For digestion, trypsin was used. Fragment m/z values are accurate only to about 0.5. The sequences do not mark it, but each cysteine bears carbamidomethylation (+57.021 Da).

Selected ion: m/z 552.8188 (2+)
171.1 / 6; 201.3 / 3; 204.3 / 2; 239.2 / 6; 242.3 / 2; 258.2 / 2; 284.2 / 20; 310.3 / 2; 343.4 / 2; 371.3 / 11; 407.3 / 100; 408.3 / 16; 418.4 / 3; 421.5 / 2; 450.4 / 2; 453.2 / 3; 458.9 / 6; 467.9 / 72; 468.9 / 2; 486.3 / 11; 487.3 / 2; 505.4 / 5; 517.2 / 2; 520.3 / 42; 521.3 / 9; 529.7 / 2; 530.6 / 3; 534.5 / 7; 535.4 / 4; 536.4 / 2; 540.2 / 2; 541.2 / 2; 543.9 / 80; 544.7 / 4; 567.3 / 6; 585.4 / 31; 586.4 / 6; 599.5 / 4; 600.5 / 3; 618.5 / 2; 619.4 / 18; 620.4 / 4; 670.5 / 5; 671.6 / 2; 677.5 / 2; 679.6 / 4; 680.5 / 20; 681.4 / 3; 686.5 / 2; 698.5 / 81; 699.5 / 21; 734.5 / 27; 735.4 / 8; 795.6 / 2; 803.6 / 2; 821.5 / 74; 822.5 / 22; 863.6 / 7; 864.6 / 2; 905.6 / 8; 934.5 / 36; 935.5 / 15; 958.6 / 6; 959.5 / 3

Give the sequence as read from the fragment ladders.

Neutral mass 1103.623 Da (precursor m/z 552.8188, 2+).

Series: y; read from: C-terminus; start: water plus a proton (19.018):
y? 407.3: +388.3 = a gap of unknown composition
y? 520.3: +113.0 = L/I
y? 619.4: +99.1 = V
y? 734.5: +115.1 = D
y? 821.5: +87.0 = S
y? 934.5: +113.0 = L/I
Remainder from the last y ion to MH+: 170.1 = a gap that may be A + V, or G + L/I (this step gives no order)

b series (read from the N-terminus; start 1.007, a proton):
b2 171.1: +170.1 = a gap that may be A + V, or G + L/I (this step gives no order)
b3 284.2: +113.1 = L/I
b4 371.3: +87.1 = S
b5 486.3: +115.0 = D
b6 585.4: +99.1 = V
b7 698.5: +113.1 = L/I
b8 795.6: +97.1 = P
b9 958.6: +163.0 = Y
Remainder from the last b ion to MH+ minus water: 128.0 = K/Q

Combined: [gap 170.1]LSDVLPY(K/Q). These steps give only the mass of each gap. I and L are not distinguished.

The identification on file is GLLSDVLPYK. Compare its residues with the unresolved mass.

170.1: GL, 170.106 by calculation
The whole peptide comes to 1103.623 Da, against 1103.623 measured.

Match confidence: very high, 99%
Fragment ions: 171.1: b_2, 284.2: b_3, 371.3: b_4, 407.3: y_3, 408.3: y_3+i, 467.9: y_8^2, 486.3: b_5, 487.3: b_5+i, 520.3: y_4, 521.3: y_4+i, 543.9: p-18^2, 567.3: b_6-18, 585.4: b_6, 586.4: b_6+i, 619.4: y_5, 620.4: y_5+i, 670.5: a_7, 680.5: b_7-18, 681.4: b_7-18+i, 698.5: b_7, 699.5: b_7+i, 734.5: y_6, 735.4: y_6+i, 795.6: b_8, 821.5: y_7, 822.5: y_7+i, 934.5: y_8, 935.5: y_8+i, 958.6: b_9, 959.5: b_9+i